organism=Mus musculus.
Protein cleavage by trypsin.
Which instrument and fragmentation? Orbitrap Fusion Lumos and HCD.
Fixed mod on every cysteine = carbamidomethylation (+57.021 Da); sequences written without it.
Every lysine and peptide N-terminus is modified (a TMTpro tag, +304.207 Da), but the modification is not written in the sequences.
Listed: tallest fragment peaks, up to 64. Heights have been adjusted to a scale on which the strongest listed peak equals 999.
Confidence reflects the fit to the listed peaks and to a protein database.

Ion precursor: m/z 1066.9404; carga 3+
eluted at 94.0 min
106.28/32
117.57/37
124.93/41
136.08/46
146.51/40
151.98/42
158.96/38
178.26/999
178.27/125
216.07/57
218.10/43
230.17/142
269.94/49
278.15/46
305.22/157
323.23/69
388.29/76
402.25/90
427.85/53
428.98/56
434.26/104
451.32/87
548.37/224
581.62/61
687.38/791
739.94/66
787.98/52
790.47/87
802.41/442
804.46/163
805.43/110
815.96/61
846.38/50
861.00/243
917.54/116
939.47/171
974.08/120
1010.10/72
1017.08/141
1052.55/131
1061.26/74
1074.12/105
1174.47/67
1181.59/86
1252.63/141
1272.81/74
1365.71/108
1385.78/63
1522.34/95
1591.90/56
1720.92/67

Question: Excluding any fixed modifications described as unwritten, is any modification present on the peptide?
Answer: Yes. Modification list: deamidation on N16.

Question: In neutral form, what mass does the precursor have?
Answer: Computed: 3197.799 Da. Method: (m/z − 1.00728) × 3.

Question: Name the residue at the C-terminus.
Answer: R = arginine.

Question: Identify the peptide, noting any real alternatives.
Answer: EIEELKQELILAEIHN[+0.9840]GVEQVR 0.99

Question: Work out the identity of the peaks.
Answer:
m/z 687.38: y6
m/z 802.41: y7
m/z 861.00: b9(2+)
m/z 939.47: y8
m/z 804.46: b8(2+)
m/z 305.22: cleaved tag
m/z 1252.63: y11
m/z 1052.55: y9
m/z 974.08: b11(2+)
m/z 917.54: b10(2+)
m/z 805.43: b4
m/z 1365.71: y12
m/z 1074.12: b13(2+)
m/z 434.26: b1
m/z 402.25: y3
m/z 1181.59: y10
m/z 1061.26: precursor-17(3+)
m/z 1720.92: y15
m/z 739.94: b7(2+)

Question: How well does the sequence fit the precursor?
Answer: m/z (calc) = 1066.9337; error = +6.3 ppm.

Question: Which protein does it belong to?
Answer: Aminoacyl tRNA synthase complex-interacting multifunctional protein 1 (Aimp1, P31230), residues 58 to 79.